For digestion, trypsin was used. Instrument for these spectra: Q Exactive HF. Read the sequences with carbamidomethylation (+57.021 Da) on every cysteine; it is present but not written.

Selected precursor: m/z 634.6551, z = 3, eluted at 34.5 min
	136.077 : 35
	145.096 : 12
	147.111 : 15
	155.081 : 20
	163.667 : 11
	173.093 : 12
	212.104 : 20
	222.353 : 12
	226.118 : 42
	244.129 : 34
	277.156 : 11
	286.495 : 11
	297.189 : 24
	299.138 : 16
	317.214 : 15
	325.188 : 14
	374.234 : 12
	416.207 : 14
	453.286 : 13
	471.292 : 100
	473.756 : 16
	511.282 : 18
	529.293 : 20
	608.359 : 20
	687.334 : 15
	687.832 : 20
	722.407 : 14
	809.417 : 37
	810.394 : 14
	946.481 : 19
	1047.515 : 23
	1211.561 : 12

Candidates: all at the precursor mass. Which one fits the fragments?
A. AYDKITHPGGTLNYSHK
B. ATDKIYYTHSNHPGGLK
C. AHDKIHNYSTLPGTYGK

B fits best.

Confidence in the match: 99%
Ion assignments: 136.077 imm. Y | 145.096 a(2) | 147.111 y(1) | 155.081 b(2)-18 | 173.093 b(2) | 244.129 DK internal | 317.214 y(3) | 374.234 y(4) | 416.207 b(4) | 471.292 y(5) | 511.282 b(5)-18 | 529.293 b(5) | 608.359 y(6) | 687.334 y(12)(2+) | 687.832 y(12)(2+) isotope | 722.407 y(7) | 809.417 y(8) | 946.481 y(9) | 1047.515 y(10)